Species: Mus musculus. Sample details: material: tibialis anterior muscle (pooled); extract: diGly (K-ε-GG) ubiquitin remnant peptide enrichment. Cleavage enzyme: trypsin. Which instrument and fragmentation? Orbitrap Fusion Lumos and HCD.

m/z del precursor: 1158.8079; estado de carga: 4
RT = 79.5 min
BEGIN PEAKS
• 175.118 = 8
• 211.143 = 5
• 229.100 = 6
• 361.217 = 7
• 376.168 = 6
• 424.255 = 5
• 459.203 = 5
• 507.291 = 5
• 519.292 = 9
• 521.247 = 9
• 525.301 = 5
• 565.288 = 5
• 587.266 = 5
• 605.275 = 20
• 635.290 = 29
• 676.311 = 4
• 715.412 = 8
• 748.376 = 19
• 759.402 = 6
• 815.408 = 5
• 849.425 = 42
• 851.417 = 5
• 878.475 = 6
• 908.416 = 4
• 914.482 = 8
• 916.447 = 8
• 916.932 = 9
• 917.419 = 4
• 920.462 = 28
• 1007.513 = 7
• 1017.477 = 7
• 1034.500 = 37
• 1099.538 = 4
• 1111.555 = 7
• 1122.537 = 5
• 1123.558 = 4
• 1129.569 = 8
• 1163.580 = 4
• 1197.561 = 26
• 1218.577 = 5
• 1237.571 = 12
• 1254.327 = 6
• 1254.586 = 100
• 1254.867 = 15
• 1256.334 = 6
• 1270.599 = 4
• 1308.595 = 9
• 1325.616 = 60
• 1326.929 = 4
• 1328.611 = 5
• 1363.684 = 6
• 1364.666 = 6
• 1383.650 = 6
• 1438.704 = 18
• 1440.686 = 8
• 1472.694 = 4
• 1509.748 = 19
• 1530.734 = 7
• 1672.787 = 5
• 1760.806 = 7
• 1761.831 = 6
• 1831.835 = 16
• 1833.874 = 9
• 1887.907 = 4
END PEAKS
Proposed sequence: IYKNPVYEDFNFTEAPMFTQPLVNTYAIAGYNATLNC(+57.02)SVR
Match confidence: near certain, 99%
Modifications: carbamidomethylation on C37
Precursor error: -2.5 ppm
Explained intensity: 77%
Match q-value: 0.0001
Protein: Myosin-binding protein C, slow-type (Mybpc1, A0A571BEN1)
Protein positions: 1001-1040
Taxon: Mus musculus
Precursor neutral mass: 4631.202 Da
Residues whose order the peaks leave open: I1-N4, P5-V6, F10-N11, T13-E14, P16-Q20, P21-V23, N24-T25, S38-V39
Ion assignments:
ion	m/z
y11	1254.586
y12	1325.616
y7	849.425
y9	1034.500
y5	635.290
y8	920.462
y10	1197.561
PMFTQ internal	605.275
y14	1509.748
y6	748.376
y13	1438.704
b15	1831.835
y11-NH3	1237.571
b4	519.292
y12-NH3	1308.595
y4	521.247
y1	175.118
b6	715.412
b12	1530.734
y3	361.217
y9-NH3	1017.477
b14	1760.806
b8	1007.513
b7	878.475
b11	1383.650
PMF internal	376.168
b23-NH3++	1364.666
PM internal	229.100
y15	1672.787
PL internal	211.143
b9	1122.537
PLVN internal	424.255
b20++	1218.577
PLVNT internal	525.301
y17	1887.907